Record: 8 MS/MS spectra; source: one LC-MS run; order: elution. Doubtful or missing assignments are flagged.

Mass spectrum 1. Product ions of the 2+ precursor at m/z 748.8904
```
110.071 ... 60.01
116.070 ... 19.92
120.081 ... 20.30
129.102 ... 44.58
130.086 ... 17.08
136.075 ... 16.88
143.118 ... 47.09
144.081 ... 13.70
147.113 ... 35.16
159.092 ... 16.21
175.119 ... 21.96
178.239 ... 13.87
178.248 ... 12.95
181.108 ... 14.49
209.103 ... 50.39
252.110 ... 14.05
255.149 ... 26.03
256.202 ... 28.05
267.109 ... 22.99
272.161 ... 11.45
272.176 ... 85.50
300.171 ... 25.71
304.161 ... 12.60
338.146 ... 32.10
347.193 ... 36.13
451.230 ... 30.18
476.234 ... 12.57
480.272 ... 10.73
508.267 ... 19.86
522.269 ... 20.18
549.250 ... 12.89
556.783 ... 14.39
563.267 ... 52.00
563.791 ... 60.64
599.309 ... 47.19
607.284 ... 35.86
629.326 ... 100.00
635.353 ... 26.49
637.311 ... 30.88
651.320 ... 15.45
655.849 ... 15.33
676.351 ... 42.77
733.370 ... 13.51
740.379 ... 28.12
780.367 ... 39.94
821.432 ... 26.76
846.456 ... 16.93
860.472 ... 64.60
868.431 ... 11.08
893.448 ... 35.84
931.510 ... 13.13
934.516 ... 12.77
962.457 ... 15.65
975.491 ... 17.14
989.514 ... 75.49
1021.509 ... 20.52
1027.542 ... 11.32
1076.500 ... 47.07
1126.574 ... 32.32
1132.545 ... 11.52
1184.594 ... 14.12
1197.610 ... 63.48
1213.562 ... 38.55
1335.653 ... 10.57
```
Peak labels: 147.113 is y1, 347.193 is y3, 476.234 is y4, 563.267 is y5, 676.351 is y6, 860.472 is y8, 989.514 is y9, 1126.574 is y10, 563.791 is y10²⁺, 1197.610 is y11, 599.309 is y11²⁺, 655.849 is y12²⁺, 300.171 is b2, 508.267 is b4, 637.311 is b5, 821.432 is b7, 934.516 is b8, 129.102 is y1-H2O, 130.086 is y1-NH3, 272.161 is y2-H2O, 272.176 is a2, 480.272 is a4, 740.379 is prec-NH3²⁺, 181.108 is internal AH-CO, 209.103 is internal AH, 267.109 is internal HE, 338.146 is internal AHE, 451.230 is internal IAHE, 110.071 is H immonium, 159.092 is W immonium
Candidates, best first:
  WIAHEIAISEGE(me)K [90%]
Calculated monoisotopic mass: 1495.7671 Da | Stretches of unproven order: I6-A7, G11-E12

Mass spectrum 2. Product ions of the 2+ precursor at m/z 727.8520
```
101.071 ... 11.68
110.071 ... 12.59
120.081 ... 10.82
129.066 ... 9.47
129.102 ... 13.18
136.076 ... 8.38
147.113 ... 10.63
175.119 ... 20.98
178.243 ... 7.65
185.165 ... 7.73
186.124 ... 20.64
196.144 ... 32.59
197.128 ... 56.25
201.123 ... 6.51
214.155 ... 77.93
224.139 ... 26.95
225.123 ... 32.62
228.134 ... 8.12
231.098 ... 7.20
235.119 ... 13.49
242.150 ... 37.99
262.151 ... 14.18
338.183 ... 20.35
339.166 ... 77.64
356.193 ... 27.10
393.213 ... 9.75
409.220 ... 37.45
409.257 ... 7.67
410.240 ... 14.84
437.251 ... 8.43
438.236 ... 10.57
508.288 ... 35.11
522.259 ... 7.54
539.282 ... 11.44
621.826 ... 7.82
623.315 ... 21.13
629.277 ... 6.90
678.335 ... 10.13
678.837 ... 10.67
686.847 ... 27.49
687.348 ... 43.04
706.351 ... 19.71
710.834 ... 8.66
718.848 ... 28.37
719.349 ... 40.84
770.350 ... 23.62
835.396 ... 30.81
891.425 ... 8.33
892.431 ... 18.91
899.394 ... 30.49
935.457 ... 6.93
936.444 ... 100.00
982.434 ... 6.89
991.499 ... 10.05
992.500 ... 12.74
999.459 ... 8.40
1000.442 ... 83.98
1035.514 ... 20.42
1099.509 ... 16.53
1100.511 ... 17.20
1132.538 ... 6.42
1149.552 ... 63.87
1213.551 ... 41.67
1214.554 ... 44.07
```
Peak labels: 175.119 is y1, 262.151 is y2, 409.220 is y3, 508.288 is y4, 623.315 is y5, 770.350 is y6, 899.394 is y7, 1000.442 is y8, 1099.509 is y9, 1213.551 is y10, 242.150 is b2, 356.193 is b3, 706.351 is y6-CH4SO, 835.396 is y7-CH4SO, 936.444 is y8-CH4SO, 982.434 is y8-H2O, 1035.514 is y9-CH4SO, 1149.552 is y10-CH4SO, 224.139 is b2-H2O, 225.123 is b2-NH3, 338.183 is b3-H2O, 339.166 is b3-NH3, 437.251 is b4-H2O, 438.236 is b4-NH3, 539.282 is b5-NH3, 101.071 is a1, 214.155 is a2, 718.848 is prec-H2O²⁺, 201.123 is internal VT, 228.134 is internal LN, 231.098 is internal TQ(deam), 120.081 is F immonium, 719.349 is prec-H2O²⁺+i, 1100.511 is y9+i, 1214.554 is y10+i
Candidates, best first:
  QLNVTQ(deam)M(ox)DVFSR [99%]
Calculated monoisotopic mass: 1453.6871 Da | Species: Prevotella intermedia | Stretches of unproven order: Q1-L2

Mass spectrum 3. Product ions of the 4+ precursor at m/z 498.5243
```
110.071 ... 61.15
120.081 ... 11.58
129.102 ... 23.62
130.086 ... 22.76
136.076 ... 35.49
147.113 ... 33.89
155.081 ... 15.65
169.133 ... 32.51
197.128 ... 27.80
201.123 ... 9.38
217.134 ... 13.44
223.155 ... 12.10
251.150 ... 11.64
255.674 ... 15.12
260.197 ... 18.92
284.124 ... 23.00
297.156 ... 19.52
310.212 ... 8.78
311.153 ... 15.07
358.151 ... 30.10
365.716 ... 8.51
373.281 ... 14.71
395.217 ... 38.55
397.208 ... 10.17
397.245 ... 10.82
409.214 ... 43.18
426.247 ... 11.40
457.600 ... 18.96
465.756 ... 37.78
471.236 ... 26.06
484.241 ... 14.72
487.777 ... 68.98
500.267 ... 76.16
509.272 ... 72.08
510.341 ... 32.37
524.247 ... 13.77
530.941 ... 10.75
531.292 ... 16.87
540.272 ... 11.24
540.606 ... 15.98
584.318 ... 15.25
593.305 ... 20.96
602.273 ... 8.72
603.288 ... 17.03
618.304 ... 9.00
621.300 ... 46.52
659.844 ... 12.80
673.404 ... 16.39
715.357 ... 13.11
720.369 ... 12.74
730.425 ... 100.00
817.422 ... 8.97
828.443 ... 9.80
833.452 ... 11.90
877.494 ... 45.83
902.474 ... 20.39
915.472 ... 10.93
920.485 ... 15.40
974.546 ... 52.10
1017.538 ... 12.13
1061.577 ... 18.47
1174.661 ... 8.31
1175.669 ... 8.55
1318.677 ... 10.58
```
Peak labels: 147.113 is y1, 260.197 is y2, 373.281 is y3, 510.341 is y4, 255.674 is y4²⁺, 673.404 is y5, 730.425 is y6, 365.716 is y6²⁺, 877.494 is y7, 974.546 is y8, 487.777 is y8²⁺, 1061.577 is y9, 531.292 is y9²⁺, 1174.661 is y10, 457.600 is y12³⁺, 155.081 is b2, 284.124 is b3, 397.208 is b4, 484.241 is b5, 621.300 is b6, 311.153 is b6²⁺, 817.422 is b8, 409.214 is b8²⁺, 465.756 is b9²⁺, 1017.538 is b10, 509.272 is b10²⁺, 1318.677 is b13, 659.844 is b13²⁺, 540.272 is b15³⁺, 129.102 is y1-H2O, 130.086 is y1-NH3, 603.288 is b6-H2O, 500.267 is b10-H2O²⁺, 593.305 is a6, 169.133 is internal PV-CO, 197.128 is internal PV, 201.123 is internal IS, 223.155 is internal HI-CO, 251.150 is internal HI, 310.212 is internal PVL, 358.151 is internal GYH, 397.245 is internal PVLS, 471.236 is internal GYHI, 602.273 is internal PFGYH, 715.357 is internal PFGYHI, 110.071 is H immonium, 120.081 is F immonium, 136.076 is Y immonium, 540.606 is b15³⁺+i, 1175.669 is y10+i
Candidates, best first:
  PGEISHPVLSPFGYHIIK [99%]
Calculated monoisotopic mass: 1990.0676 Da | Stretches of unproven order: P1-G2, P7-V8

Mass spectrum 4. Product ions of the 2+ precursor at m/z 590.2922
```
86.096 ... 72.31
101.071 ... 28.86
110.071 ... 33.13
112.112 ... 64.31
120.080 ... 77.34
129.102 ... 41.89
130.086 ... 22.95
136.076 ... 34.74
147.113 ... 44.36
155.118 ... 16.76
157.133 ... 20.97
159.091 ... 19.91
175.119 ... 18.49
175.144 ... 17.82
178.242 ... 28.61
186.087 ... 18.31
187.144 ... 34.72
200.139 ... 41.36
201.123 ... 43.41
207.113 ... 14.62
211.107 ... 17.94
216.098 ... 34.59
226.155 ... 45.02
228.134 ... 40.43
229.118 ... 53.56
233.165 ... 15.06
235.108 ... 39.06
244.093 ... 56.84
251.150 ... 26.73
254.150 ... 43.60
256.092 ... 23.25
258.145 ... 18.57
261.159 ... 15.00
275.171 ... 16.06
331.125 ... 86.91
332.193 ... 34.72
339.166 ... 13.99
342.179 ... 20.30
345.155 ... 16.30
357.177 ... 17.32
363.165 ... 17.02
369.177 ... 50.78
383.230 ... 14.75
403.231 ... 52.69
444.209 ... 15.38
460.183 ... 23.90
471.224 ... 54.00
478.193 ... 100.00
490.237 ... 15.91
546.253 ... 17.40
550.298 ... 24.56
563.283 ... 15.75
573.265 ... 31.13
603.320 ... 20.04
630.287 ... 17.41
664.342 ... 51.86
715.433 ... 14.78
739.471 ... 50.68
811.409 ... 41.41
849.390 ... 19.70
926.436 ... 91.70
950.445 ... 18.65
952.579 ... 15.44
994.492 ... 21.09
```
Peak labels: 147.113 is y1, 275.171 is y2, 332.193 is y3, 403.231 is y4, 550.298 is y5, 664.342 is y6, 811.409 is y7, 926.436 is y8, 254.150 is b2, 369.177 is b3, 630.287 is b5, 129.102 is y1-H2O, 130.086 is y1-NH3, 258.145 is y2-NH3, 112.112 is a1, 226.155 is a2, 86.096 is L/I immonium, 101.071 is Q immonium, 120.080 is F immonium
Candidates, best first:
  (+26)-INDFNFAGQK [90%]
Calculated monoisotopic mass: 1178.5720 Da | Species: Prevotella intermedia | Stretches of unproven order: I1-N2

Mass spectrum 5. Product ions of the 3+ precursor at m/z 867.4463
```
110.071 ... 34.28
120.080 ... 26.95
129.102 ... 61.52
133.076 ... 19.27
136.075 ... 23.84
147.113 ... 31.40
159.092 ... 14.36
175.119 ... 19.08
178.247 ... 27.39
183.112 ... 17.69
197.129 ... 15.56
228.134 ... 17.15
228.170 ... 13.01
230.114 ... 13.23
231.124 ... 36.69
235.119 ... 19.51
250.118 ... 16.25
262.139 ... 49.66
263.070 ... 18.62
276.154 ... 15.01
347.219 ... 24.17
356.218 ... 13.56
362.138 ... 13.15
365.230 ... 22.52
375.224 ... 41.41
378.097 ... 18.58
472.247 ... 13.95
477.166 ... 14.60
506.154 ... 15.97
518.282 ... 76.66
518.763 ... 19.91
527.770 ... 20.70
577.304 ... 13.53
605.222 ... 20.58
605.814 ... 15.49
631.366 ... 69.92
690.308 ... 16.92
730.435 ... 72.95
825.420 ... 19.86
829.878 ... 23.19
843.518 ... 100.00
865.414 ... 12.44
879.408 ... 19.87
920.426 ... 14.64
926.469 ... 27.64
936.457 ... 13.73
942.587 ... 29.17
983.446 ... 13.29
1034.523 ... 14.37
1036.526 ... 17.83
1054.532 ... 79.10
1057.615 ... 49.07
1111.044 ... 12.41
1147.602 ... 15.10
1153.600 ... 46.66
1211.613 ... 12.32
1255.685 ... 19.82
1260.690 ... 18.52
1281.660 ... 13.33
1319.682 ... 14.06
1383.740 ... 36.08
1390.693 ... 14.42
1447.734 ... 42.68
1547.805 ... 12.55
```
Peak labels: 147.113 is y1, 262.139 is y2, 375.224 is y3, 518.282 is y4, 631.366 is y5, 730.435 is y6, 843.518 is y7, 942.587 is y8, 1057.615 is y9, 1319.682 is y11, 1447.734 is y13, 228.170 is b2, 365.230 is b3, 825.420 is b7, 926.469 is b8, 1054.532 is b9, 527.770 is b9²⁺, 1153.600 is b10, 577.304 is b10²⁺, 605.814 is b11²⁺, 1281.660 is b12, 829.878 is b15²⁺, 879.408 is b16²⁺, 129.102 is y1-H2O, 1255.685 is y11-CH4SO, 1383.740 is y13-CH4SO, 347.219 is b3-H2O, 1036.526 is b9-H2O, 518.763 is b9-H2O²⁺, 228.134 is internal QV, 230.114 is internal TQ, 235.119 is internal HP, 263.070 is internal DM(ox), 356.218 is internal VLE(me), 362.138 is internal M(ox)DV, 378.097 is internal DM(ox)D, 477.166 is internal DM(ox)DV, 690.308 is internal PSEFTQ, 110.071 is H immonium, 120.080 is F immonium
Candidates, best first:
  VKHPSEFTQVGADM(ox)DVIVLE(me)IDK [90%]
Calculated monoisotopic mass: 2599.3204 Da | Stretches of unproven order: V1-K2, P4-F7, D13-M14

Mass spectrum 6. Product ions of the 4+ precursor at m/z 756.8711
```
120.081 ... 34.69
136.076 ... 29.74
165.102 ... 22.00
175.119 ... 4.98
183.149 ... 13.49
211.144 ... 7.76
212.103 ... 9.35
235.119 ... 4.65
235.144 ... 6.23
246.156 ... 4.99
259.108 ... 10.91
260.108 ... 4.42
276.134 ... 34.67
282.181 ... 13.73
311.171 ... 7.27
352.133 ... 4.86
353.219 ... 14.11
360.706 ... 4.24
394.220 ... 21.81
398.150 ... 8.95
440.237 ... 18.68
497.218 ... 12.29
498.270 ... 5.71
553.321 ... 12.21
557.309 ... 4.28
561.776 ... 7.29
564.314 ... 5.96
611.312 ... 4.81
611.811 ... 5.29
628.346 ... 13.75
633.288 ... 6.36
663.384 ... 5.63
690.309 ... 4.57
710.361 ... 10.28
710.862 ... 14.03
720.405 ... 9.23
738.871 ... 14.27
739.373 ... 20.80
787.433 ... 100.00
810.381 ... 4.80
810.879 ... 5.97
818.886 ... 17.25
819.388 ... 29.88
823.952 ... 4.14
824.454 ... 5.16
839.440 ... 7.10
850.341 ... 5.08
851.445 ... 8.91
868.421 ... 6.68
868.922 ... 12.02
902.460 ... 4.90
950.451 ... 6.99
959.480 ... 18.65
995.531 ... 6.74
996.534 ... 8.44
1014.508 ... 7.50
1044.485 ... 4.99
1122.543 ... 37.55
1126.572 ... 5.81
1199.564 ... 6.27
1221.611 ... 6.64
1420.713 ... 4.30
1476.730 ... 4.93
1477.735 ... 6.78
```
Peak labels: 175.119 is y1, 246.156 is y2, 440.237 is y4, 553.321 is y5, 787.433 is y7, 394.220 is y7²⁺, 902.460 is y8, 959.480 is y9, 1122.543 is y10, 561.776 is y10²⁺, 1221.611 is y11, 611.312 is y11²⁺, 710.361 is y13²⁺, 1476.730 is y14, 738.871 is y14²⁺, 818.886 is y15²⁺, 868.421 is y16²⁺, 276.134 is b2, 557.309 is b5, 628.346 is b6, 839.440 is b8, 995.531 is b10, 1126.572 is b11, 810.381 is y15-NH3²⁺, 259.108 is b2-NH3, 183.149 is internal PI-CO, 211.144 is internal PI, 212.103 is internal PN, 235.119 is internal PH, 260.108 is internal VC(cam), 282.181 is internal PIA, 311.171 is internal PNV, 352.133 is internal GMY, 353.219 is internal PIAA, 564.314 is internal PIAAPN, 633.288 is internal PTVYGD, 120.081 is F immonium, 136.076 is Y immonium, 611.811 is y11²⁺+i, 710.862 is y13²⁺+i, 739.373 is y14²⁺+i, 810.879 is y15-NH3²⁺+i, 819.388 is y15²⁺+i, 868.922 is y16²⁺+i, 996.534 is b10+i, 1477.735 is y14+i
Candidates, best first:
  FQPIAAPNVGMYVC(cam)GPTVYGDPHLGHAR [99%]
Calculated monoisotopic mass: 3023.4535 Da | Species: Prevotella intermedia | Stretches of unproven order: F1-Q2, P3-A5, P7-N8, V9-G10, P16-T17, P22-H23, G25-H26

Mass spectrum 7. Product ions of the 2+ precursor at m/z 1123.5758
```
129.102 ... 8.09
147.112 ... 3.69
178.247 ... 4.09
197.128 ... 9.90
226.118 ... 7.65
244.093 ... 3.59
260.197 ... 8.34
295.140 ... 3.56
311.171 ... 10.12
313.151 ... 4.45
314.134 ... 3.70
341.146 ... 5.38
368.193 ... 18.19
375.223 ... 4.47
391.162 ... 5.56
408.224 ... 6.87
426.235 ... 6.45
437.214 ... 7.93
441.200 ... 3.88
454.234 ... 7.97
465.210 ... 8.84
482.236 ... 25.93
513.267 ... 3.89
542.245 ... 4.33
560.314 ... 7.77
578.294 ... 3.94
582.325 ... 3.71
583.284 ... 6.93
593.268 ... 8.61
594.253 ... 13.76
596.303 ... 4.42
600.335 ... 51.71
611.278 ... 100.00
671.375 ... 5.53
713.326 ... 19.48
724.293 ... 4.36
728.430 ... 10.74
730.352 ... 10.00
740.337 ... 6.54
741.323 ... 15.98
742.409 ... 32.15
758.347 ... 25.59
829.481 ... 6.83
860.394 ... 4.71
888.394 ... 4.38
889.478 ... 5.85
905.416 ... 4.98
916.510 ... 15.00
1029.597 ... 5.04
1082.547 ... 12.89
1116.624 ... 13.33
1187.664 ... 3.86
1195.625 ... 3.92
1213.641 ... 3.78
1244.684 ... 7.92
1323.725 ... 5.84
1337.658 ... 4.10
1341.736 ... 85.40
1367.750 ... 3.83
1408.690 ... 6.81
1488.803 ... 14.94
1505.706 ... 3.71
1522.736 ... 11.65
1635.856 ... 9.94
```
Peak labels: 147.112 is y1, 260.197 is y2, 375.223 is y3, 600.335 is y5, 728.430 is y6, 829.481 is y7, 916.510 is y8, 1029.597 is y9, 1116.624 is y10, 1187.664 is y11, 1244.684 is y12, 1341.736 is y13, 671.375 is y13²⁺, 1488.803 is y14, 197.128 is b2, 311.171 is b3, 368.193 is b4, 482.236 is b5, 611.278 is b6, 758.347 is b7, 905.416 is b8, 129.102 is y1-H2O, 582.325 is y5-H2O, 1323.725 is y13-H2O, 465.210 is b5-NH3, 593.268 is b6-H2O, 594.253 is b6-NH3, 740.337 is b7-H2O, 741.323 is b7-NH3, 888.394 is b8-NH3, 583.284 is a6, 730.352 is a7, 226.118 is internal PQ, 244.093 is internal NE, 313.151 is internal PGAS, 341.146 is internal PQD, 391.162 is internal NEF, 426.235 is internal PGASI, 513.267 is internal PGASIS
Candidates, best first:
  (+26)-IGNGNEFFPGASISTKPQDLK [70%]

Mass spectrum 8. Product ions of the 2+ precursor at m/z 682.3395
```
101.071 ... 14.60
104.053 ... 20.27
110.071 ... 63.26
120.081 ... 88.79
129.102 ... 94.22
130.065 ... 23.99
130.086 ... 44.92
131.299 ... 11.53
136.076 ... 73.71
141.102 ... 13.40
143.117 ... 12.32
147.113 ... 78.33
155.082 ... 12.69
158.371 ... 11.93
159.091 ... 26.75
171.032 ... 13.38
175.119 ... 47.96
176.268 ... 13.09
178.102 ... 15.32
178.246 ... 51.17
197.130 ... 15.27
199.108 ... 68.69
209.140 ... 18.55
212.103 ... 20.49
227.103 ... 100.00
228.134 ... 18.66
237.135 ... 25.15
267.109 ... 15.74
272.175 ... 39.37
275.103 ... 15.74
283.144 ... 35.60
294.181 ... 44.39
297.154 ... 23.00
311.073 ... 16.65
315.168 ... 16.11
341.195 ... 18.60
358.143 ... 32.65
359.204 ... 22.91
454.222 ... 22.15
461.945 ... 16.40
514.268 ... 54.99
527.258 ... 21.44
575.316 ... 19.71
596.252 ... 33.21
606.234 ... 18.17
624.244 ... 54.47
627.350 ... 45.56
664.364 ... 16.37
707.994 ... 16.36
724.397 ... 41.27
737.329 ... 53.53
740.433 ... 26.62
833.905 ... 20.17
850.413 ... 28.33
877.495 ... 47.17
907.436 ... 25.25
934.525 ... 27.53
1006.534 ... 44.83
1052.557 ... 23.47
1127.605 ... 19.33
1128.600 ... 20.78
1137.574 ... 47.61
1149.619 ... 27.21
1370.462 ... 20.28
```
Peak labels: 147.113 is y1, 294.181 is y2, 514.268 is y4, 627.350 is y5, 740.433 is y6, 877.495 is y7, 1006.534 is y8, 1137.574 is y9, 227.103 is b2, 358.143 is b3, 624.244 is b5, 737.329 is b6, 850.413 is b7, 907.436 is b8, 454.222 is b8²⁺, 129.102 is y1-H2O, 130.086 is y1-NH3, 606.234 is b5-H2O, 199.108 is a2, 596.252 is a5, 267.109 is internal EH, 104.053 is M immonium, 110.071 is H immonium, 120.081 is F immonium, 136.076 is Y immonium
Candidates, best first:
  (+26)-EAMEHILGYFK [90%]
Calculated monoisotopic mass: 1362.6642 Da | Stretches of unproven order: E1-A2

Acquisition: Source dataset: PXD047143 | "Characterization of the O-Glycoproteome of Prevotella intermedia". The sample derives from Prevotella intermedia ATCC 25611 = DSM 20706. Experimental condition: strain: ATCC 25611. Cleavage enzyme: trypsin. Acquisition: HCD on Orbitrap Fusion Lumos.